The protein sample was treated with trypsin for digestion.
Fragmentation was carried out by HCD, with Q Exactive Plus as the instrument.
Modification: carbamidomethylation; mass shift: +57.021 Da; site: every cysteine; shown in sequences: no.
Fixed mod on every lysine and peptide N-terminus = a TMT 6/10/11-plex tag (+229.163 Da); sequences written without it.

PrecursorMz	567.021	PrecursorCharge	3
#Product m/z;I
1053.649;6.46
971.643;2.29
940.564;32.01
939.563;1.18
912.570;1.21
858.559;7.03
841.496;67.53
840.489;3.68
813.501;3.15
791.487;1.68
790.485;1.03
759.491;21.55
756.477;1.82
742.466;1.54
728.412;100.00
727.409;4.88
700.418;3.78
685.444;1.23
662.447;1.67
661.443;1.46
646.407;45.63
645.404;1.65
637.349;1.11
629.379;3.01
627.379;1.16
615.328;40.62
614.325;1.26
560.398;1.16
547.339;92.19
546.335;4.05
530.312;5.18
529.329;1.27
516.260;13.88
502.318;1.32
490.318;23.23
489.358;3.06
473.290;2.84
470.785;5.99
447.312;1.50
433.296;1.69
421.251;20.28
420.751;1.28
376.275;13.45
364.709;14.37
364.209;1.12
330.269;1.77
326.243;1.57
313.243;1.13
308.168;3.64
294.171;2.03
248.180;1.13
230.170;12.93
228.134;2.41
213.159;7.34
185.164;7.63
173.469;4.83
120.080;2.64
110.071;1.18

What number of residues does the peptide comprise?
12 residues in total.

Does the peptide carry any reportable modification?
Negative.

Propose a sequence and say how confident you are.
GNDVIIVLVGNK (near certain, 99%)

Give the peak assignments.
  185.164 internal VI-CO
  213.159 internal VI
  230.170 tag ion
  326.243 internal VII
  376.275 y1
  473.290 y2-NH3
  490.318 y2
  516.260 b3
  529.329 y3-H2O
  530.312 y3-NH3
  547.339 y3
  615.328 b4
  629.379 y4-NH3
  646.407 y4
  700.418 a5
  728.412 b5
  742.466 y5-NH3
  759.491 y5
  813.501 a6
  841.496 b6
  858.559 y6
  912.570 a7
  940.564 b7
  971.643 y7
  1053.649 b8

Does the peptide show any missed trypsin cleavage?
The peptide contains none.

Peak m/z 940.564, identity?
The peak at m/z 940.564 is assigned to b7, which represents the first 7 residues (GNDVIIV), charge 1+.

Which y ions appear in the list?
y1, y2, y3, y4, y5, y6 and y7.

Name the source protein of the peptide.
Putative GTP-binding protein (CTHT_0039390, G0S496, Chaetomium thermophilum), residues 122 to 133.